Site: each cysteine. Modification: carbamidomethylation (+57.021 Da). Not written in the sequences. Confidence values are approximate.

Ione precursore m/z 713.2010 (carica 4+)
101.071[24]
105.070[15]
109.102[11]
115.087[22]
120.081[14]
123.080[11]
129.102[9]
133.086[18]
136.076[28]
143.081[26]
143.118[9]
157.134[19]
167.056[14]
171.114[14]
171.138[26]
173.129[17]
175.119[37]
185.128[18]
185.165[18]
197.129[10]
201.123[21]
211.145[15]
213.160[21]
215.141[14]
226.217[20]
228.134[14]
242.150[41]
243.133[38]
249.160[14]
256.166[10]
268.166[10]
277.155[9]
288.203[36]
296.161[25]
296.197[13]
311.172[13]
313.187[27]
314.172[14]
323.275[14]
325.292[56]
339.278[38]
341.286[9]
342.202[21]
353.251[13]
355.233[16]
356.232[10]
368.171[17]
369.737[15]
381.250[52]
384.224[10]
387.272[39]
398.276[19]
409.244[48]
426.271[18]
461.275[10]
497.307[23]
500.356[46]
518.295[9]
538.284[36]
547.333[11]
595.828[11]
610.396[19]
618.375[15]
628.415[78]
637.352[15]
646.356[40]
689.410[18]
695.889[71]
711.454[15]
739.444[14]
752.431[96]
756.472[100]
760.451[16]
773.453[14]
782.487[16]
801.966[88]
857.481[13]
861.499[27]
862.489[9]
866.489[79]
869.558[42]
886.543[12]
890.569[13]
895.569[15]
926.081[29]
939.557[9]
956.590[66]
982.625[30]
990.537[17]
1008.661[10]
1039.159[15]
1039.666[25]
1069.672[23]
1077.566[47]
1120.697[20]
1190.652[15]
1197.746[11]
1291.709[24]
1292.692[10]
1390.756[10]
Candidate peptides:
1. AALGLALYLIALRTLVQLSLQQLVLR [0.99]
Backbone bonds with an ion: 19 of 25
Species: Homo sapiens
Neutral mass: 2848.775 Da
Order not shown by the fragments: L12-Q17
Peaks accounted for: Q immonium = 101.071, a_2+ = 115.087, Y immonium = 136.076, b_2+ = 143.081, y_1+ = 175.119, internal-ALG = 242.150, b_3+ = 256.166, y_2+ = 288.203, b_4+ = 313.187, internal-ALGL = 355.233, y_3+ = 387.272, a_5+ = 398.276, b_5+ = 426.271, internal-LALY = 461.275, b_6+ = 497.307, y_4+ = 500.356, b_7+ = 610.396, y_5+ = 628.415, y_6-NH3+ = 739.444, y_6+ = 756.472, b_8+ = 773.453, y_7+ = 869.558, b_9+ = 886.543, y_15++ = 890.569, y_16++ = 926.081, y_8-NH3+ = 939.557, y_8+ = 956.590, y_17++ = 982.625, y_18++ = 1039.159, y_18++ 13C = 1039.666, y_9+ = 1069.672, y_19++ = 1120.697

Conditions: Sample organism: Homo sapiens. Digestion protease: trypsin. The fragmentation method was HCD.